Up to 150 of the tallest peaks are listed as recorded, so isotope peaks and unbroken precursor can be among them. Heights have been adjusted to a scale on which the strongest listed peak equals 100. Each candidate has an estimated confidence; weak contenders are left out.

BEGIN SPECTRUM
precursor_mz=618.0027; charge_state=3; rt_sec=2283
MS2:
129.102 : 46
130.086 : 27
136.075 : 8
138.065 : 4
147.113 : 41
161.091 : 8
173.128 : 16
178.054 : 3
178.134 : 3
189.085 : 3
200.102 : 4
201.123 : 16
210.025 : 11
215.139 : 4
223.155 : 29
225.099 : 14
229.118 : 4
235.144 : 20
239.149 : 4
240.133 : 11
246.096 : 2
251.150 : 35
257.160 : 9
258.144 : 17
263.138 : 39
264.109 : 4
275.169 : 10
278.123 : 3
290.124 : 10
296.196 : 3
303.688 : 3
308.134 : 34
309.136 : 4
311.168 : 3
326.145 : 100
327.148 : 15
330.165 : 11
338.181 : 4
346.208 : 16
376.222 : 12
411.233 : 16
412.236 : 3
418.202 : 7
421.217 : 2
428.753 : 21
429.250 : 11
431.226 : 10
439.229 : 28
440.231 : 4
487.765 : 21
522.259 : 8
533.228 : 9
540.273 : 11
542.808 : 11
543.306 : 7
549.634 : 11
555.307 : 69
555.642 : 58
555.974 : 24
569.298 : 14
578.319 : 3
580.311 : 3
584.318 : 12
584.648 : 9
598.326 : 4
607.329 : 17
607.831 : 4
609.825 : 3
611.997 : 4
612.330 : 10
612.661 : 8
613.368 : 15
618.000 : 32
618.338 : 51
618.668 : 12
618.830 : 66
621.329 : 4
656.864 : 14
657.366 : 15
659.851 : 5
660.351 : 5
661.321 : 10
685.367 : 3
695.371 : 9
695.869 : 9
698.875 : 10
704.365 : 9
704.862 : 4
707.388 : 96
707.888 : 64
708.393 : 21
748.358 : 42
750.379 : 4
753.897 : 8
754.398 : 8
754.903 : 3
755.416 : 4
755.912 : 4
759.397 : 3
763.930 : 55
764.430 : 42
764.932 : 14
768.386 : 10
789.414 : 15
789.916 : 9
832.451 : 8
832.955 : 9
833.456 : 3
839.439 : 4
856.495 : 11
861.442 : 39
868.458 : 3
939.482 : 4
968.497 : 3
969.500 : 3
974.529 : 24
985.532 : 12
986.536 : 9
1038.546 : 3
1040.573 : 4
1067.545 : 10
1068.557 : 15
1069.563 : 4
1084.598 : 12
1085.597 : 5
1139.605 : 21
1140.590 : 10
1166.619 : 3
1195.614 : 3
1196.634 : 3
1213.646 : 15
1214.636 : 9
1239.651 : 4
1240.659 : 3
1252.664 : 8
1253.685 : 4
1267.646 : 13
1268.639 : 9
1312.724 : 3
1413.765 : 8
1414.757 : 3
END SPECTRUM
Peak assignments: 147.113 y1 +K, 275.169 y2 +Q, 346.208 y3 +A, 613.368 y6 +PAV, 856.495 y8 +SR, 428.753 y8^2, 985.532 y9 +E, 1084.598 y10 +V, 542.808 y10^2, 1213.646 y11 +E, 607.329 y11^2, 1312.724 y12 +V, 656.864 y12^2, 1413.765 y13 +T, 707.388 y13^2, 763.930 y14^2 +I, 832.451 y15^2 +H, 555.307 y15^3, 584.318 y16^3 +S, 189.085 b2 +TS, 326.145 b3 +H, 439.229 b4 +I, 540.273 b5 +T, 768.386 b7 +VE, 704.365 b13^2, 753.897 b14^2 +V, 789.414 b15^2 +A, 129.102 y1-H2O, 130.086 y1-NH3, 257.160 y2-H2O, 258.144 y2-NH3, 1196.634 y11-NH3, 598.326 y11-H2O^2, 698.875 y13-NH3^2, 755.416 y14-NH3^2, 308.134 b3-H2O, 421.217 b4-H2O, 522.259 b5-H2O, 621.329 b6-H2O, 311.168 b6-H2O^2, 750.379 b7-H2O, 161.091 a2, 411.233 a4, 611.997 precursor-H2O^3, 612.330 precursor-NH3^3, 618.000 precursor^3, 173.128 int. TV-CO, 200.102 int. AQ, 201.123 int. TV, 215.139 int. IT, 223.155 int. HI-CO, 225.099 int. SH, 229.118 int. VE, 251.150 int. HI, 330.165 int. TVE, 338.181 int. SHI, 309.136 b3-H2O iso1, 327.148 b3 iso1, 412.236 a4 iso1, 440.231 b4 iso1, 543.306 y10^2 iso1, 555.642 y15^3 iso1, 555.974 y15^3 iso2, 584.648 y16^3 iso1, 607.831 y11^2 iso1, 612.661 precursor-NH3^3 iso1, 618.338 precursor^3 iso1, 618.668 precursor^3 iso2, 657.366 y12^2 iso1, 704.862 b13^2 iso1, 707.888 y13^2 iso1, 708.393 y13^2 iso2, 754.398 b14^2 iso1, 754.903 b14^2 iso2, 755.912 y14-NH3^2 iso1, 764.430 y14^2 iso1, 764.932 y14^2 iso2, 789.916 b15^2 iso1, 832.955 y15^2 iso1, 833.456 y15^2 iso2, 986.536 y9 iso1, 1085.597 y10 iso1, 1414.757 y13 iso1
Peptide matches:
  TSHITVEVESRPAVAQK, probability 99%
Mods: none
Calculated mass: 1850.9850 Da
Error: +0.7 ppm
Explained intensity: 71%
Backbone bonds with an ion: 14 of 16
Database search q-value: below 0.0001
Protein match: Large ribosomal subunit protein uL22 (rplV, A0A9R0U636)
Location: 113-129
Observed mass: 1850.986 Da
Residues the ladder does not order: S10-R11, P12-A13

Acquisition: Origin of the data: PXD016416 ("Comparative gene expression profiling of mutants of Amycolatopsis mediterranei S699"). The sample is from Amycolatopsis mediterranei S699. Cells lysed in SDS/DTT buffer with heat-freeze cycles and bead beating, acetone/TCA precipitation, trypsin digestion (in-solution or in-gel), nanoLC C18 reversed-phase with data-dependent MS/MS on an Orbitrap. Sample conditions: material: cells. Digestion enzyme: trypsin. Data were collected on Q Exactive.